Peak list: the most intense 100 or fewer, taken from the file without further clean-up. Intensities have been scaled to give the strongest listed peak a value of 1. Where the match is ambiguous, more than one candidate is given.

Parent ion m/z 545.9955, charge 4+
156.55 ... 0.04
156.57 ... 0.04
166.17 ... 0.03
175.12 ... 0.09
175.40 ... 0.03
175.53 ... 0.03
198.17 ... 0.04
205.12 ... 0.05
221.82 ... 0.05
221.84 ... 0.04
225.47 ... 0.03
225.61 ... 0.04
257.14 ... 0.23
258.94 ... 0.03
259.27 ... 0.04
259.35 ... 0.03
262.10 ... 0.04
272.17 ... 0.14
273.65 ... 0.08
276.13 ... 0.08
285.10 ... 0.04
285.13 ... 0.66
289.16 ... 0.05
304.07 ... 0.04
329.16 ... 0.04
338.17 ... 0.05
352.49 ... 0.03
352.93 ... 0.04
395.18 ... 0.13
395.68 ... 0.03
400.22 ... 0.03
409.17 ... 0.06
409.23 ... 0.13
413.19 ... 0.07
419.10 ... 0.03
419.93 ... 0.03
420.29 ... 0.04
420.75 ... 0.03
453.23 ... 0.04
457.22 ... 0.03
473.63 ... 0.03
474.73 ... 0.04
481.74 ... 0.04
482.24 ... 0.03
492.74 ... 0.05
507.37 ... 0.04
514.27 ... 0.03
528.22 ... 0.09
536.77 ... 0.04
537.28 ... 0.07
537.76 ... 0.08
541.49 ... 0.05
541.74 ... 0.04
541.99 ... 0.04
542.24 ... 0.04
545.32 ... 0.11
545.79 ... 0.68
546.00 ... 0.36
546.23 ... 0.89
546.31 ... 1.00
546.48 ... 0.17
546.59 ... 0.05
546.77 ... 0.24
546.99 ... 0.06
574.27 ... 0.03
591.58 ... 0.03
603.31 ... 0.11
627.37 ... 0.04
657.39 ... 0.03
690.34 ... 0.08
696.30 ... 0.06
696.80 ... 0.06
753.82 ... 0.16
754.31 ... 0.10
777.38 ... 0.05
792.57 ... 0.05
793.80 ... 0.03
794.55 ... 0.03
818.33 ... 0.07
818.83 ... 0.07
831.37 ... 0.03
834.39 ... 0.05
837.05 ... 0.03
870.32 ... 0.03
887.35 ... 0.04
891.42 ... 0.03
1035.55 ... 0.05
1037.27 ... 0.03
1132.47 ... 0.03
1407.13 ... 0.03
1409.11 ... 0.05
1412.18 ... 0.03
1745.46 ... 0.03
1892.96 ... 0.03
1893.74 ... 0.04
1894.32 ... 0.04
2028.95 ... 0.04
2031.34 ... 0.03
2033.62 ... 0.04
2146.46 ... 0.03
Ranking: {"RRHYNGEAYEDDEHHPR": "firm"}
Mods: none
Chemical formula: C91H129N33O31
Error: -0.2 ppm
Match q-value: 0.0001
From protein: DnaJ homolog subfamily A member 1 (DNAJA1, P31689)
Location: 373-389
Residues the ladder does not order: R1-E7, E10-D11
Marked peaks: 175.12 y1 | 205.12 y3 2+ | 272.17 y2 | 273.65 y4 2+ | 329.16 y5-H2O 2+ | 338.17 y5 2+ | 409.23 y3 | 457.22 b7 2+ | 492.74 b8 2+ | 541.49 precursor-H2O 4+ | 541.74 precursor-NH3 4+ | 541.99 precursor-NH3 4+ M+1 | 542.24 precursor-NH3 4+ M+2 | 574.27 b9 2+ | 591.58 b14 3+ | 696.30 b11 2+ | 753.82 b12 2+ | 818.33 b13 2+ | 818.83 b13 2+ M+1 | 887.35 y7-H2O

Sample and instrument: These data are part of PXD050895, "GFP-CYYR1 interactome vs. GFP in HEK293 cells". Material from Homo sapiens was analysed. Sample details: strain: HEK293; material: cell lysate; extract: GFP-Trap affinity pull-down. Digested with trypsin. Instrument: Q Exactive HF-X, HCD.